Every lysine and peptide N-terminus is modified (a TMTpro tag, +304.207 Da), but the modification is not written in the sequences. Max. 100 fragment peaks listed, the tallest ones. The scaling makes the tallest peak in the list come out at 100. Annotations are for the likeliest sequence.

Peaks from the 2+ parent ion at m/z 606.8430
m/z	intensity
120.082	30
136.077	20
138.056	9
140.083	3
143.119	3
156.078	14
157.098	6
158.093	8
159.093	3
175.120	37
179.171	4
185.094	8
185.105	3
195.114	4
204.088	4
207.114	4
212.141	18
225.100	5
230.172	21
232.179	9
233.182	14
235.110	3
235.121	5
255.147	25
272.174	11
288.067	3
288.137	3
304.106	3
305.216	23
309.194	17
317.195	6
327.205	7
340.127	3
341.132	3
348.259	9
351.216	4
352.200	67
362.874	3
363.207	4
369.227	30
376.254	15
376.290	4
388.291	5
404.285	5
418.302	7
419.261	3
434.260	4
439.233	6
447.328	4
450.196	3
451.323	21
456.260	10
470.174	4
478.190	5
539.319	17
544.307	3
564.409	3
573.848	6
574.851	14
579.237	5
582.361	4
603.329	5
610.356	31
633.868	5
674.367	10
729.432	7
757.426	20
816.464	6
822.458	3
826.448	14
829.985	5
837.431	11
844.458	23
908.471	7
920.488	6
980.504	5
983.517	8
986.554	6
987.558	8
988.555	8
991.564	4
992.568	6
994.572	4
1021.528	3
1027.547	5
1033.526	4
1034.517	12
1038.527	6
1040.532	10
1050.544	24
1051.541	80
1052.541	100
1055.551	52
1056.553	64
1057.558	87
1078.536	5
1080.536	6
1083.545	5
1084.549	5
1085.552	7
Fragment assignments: 352.200 -> y3-NH3, 175.120 -> y1, 610.356 -> b3, 120.082 -> imm. F, 369.227 -> y3, 255.147 -> y2-NH3, 844.458 -> b5, 305.216 -> intact tag, 757.426 -> b4, 136.077 -> imm. Y, 539.319 -> b2, 376.254 -> b1, 826.448 -> b5-H2O, 837.431 -> y7, 272.174 -> y2, 674.367 -> y6, 456.260 -> y4, 348.259 -> a1, 158.093 -> y1-NH3, 729.432 -> a4, 439.233 -> y4-NH3, 816.464 -> a5, 603.329 -> y5, 351.216 -> y3-H2O, 582.361 -> a3
Best candidate: AYAFSPPR, very strong
PTMs: only the fixed ones
Formula: C51[13C]7H86N12[15N]2O14
Calculated mass: 1211.6623 Da
Share of listed intensity explained: 35%
Bond coverage: 7 of 7
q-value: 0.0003
Protein match: Diacylglycerol lipase-beta (Daglb, Q91WC9)
Protein positions: 465-472
Taxon: Mus musculus
Order not fixed by the main ion series: none

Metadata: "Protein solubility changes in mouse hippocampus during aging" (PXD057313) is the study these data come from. Source species: Mus musculus. The sample: run type: fraction series; material: hippocampus; fraction: 1. Cleavage enzyme: trypsin. The measurements used Orbitrap Exploris 480 as the mass spectrometer and HCD for fragmentation.